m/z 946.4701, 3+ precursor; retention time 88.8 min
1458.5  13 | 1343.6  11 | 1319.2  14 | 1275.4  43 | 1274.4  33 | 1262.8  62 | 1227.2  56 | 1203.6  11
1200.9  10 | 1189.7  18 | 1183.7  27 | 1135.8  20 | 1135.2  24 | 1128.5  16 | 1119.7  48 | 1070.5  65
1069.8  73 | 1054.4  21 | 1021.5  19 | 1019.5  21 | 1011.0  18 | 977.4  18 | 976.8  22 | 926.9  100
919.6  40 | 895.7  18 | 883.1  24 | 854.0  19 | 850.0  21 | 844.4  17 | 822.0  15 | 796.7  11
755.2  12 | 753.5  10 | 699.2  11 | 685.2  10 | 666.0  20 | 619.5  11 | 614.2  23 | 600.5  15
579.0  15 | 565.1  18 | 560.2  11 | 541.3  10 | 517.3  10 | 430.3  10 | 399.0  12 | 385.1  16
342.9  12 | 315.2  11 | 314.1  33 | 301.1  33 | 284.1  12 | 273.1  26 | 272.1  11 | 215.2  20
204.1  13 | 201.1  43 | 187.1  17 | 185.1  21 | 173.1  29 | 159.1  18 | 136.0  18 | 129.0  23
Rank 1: unassigned

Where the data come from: Digestion of the proteins employed trypsin. Measured on Orbitrap Fusion (HCD). Low-resolution MS/MS; allow 0.5 m/z on fragment masses.